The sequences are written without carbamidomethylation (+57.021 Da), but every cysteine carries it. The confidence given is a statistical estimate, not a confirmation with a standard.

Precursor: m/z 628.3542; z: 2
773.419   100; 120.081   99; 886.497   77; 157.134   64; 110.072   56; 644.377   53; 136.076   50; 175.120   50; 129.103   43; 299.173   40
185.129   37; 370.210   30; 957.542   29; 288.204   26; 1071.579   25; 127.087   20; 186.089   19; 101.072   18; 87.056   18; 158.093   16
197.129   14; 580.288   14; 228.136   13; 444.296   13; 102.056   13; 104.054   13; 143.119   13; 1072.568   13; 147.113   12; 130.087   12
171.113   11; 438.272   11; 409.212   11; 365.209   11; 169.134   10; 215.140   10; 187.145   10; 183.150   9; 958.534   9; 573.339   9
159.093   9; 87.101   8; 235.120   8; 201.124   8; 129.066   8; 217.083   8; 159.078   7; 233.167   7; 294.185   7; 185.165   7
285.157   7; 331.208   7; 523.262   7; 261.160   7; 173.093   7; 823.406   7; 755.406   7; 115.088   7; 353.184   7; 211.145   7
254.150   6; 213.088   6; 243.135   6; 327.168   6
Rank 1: ALNALEAELGVR - 0.99
Formula: C54H94N16O18
Error: +0.5 ppm
Bonds covered: 9 of 11
Protein's organism: Enterobacter cloacae
Precursor neutral mass: 1254.694 Da
Order not shown by the fragments: A1-L2, G10-V11
Peak identities:
87.056: immonium N
102.056: immonium E
143.119: int(LG-CO)
157.134: a2
158.093: y1-NH3
171.113: int(LG)
175.120: y1
185.129: b2
186.089: int(NA)
215.140: int(LE-CO)
228.136: int(LN)
243.135: int(LE)
299.173: b3
331.208: y3
353.184: b4-NH3
370.210: b4
444.296: y4
573.339: y5
644.377: y6
755.406: y7-H2O
773.419: y7
886.497: y8
957.542: y9
1071.579: y10

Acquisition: Sample species: Enterobacter cloacae. Experimental condition: strain: ATCC 23355; material: cell lysate; extract: streptavidin enrichment of click-labelled proteins. Proteolysis: trypsin. MS/MS acquired on Q Exactive Plus. Processing: isotope clusters collapsed and converted to charge 1; other peaks left as measured.